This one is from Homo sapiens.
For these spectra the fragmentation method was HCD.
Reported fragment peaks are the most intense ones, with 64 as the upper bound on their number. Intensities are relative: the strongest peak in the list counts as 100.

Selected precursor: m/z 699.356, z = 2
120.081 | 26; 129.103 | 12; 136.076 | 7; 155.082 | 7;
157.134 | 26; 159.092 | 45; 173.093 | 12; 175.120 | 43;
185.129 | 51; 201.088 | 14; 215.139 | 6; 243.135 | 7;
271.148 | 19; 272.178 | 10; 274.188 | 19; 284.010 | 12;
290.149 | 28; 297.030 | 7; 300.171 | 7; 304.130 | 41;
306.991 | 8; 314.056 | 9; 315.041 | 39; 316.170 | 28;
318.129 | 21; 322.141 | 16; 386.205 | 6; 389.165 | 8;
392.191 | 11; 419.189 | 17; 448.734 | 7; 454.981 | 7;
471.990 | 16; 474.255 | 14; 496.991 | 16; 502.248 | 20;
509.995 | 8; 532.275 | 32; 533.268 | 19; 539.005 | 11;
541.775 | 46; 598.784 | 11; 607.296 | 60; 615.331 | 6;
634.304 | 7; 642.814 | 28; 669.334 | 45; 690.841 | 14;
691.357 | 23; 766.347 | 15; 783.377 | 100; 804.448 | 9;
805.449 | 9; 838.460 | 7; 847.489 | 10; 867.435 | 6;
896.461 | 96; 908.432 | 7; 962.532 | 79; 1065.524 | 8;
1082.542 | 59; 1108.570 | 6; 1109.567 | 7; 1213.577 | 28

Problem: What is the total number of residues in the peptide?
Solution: 11 residues in total.

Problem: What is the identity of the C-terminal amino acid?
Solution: Arginine, written R.

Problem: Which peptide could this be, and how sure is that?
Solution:
1. LAMWLNHLEDR	0.99

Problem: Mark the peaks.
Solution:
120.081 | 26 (none); 129.103 | 12 (none); 136.076 | 7 (none); 155.082 | 7 (none);
157.134 | 26 (a2); 159.092 | 45 (imm. W); 173.093 | 12 (none); 175.120 | 43 (y1);
185.129 | 51 (b2); 201.088 | 14 (none); 215.139 | 6 (internal-LE-CO); 243.135 | 7 (internal-LE);
271.148 | 19 (none); 272.178 | 10 (internal-WL-CO); 274.188 | 19 (none); 284.010 | 12 (none);
290.149 | 28 (y2); 297.030 | 7 (none); 300.171 | 7 (internal-WL); 304.130 | 41 (none);
306.991 | 8 (none); 314.056 | 9 (none); 315.041 | 39 (none); 316.170 | 28 (b3);
318.129 | 21 (internal-MW); 322.141 | 16 (none); 386.205 | 6 (none); 389.165 | 8 (internal-AMW);
392.191 | 11 (y6++); 419.189 | 17 (y3); 448.734 | 7 (y7++); 454.981 | 7 (none);
471.990 | 16 (none); 474.255 | 14 (a4); 496.991 | 16 (none); 502.248 | 20 (b4);
509.995 | 8 (none); 532.275 | 32 (y4); 533.268 | 19 (none); 539.005 | 11 (none);
541.775 | 46 (y8++); 598.784 | 11 (y9-NH3++); 607.296 | 60 (y9++); 615.331 | 6 (b5);
634.304 | 7 (y10-NH3++); 642.814 | 28 (y10++); 669.334 | 45 (y5); 690.841 | 14 (precursor-NH3++);
691.357 | 23 (none); 766.347 | 15 (y6-NH3); 783.377 | 100 (y6); 804.448 | 9 (none);
805.449 | 9 (none); 838.460 | 7 (none); 847.489 | 10 (none); 867.435 | 6 (none);
896.461 | 96 (y7); 908.432 | 7 (none); 962.532 | 79 (none); 1065.524 | 8 (y8-NH3);
1082.542 | 59 (y8); 1108.570 | 6 (b9); 1109.567 | 7 (b9 isotope); 1213.577 | 28 (y9)